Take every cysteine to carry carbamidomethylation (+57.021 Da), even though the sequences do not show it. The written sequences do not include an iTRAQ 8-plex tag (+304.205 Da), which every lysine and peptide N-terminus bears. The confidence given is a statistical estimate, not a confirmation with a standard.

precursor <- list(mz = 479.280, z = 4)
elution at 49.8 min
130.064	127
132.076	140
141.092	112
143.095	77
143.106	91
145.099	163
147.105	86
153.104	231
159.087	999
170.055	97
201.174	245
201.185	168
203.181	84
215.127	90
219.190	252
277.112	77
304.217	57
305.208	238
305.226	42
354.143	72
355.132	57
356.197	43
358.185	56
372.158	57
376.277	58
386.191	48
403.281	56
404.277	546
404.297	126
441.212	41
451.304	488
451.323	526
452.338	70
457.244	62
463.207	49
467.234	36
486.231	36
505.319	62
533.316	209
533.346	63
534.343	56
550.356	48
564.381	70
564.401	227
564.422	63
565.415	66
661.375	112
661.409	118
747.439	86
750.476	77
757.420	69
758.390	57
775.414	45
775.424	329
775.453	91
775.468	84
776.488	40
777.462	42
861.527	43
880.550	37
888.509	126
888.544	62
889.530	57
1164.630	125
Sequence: VEQNLFEWLK
Probability: 0.99
PTMs: only the fixed ones
Formula: C76[13C]14H140N20[15N]2O23
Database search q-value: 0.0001
Residues the ladder does not order: F6-E7
Peak labels:
404.28,b1+
451.32,y1+
775.42,b4+
564.40,y2+
533.32,b2+
888.51,b5+
1164.63,b7+
661.38,b3+
750.48,y3+
757.42,b4-H2O+
505.32,a2+
758.39,b4-NH3+
861.53,y4-H2O+

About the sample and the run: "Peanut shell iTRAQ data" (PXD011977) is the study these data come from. The material is from Arachis hypogaea. Sample conditions: run type: fraction series; material: shell; extract: high-pH reversed-phase peptide fraction; itraq channels: mixed treatment conditions. The proteins had been digested by trypsin. Mass spectrometer used: TripleTOF 5600.